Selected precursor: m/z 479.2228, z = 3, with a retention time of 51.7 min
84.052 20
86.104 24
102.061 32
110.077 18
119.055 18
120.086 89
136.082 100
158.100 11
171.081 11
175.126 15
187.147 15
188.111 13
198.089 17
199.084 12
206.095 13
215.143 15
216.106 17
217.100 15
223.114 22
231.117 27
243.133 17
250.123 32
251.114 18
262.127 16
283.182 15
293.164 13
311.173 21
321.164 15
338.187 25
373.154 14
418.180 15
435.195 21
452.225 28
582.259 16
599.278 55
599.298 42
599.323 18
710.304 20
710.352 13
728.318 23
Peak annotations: {"175.126": "y1 +R", "338.187": "y2 +Y", "452.225": "y3 +N", "599.298": "y4 +F", "728.318": "y5 +E", "216.106": "b2 +NT", "321.164": "y2-NH3", "435.195": "y3-NH3", "582.259": "y4-NH3", "710.304": "y5-H2O", "198.089": "b2-H2O", "311.173": "b3-H2O", "188.111": "a2"}
Peptide call: NTLESYEFNYR
Confidence: very strong
Lower-ranked matches: none close
Intensity explained: 29%; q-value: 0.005; Measured neutral mass: 1434.647 Da

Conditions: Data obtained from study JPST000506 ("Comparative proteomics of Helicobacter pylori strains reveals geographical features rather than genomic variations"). Sample conditions: organism: Helicobacter pylori. Proteolysis: trypsin.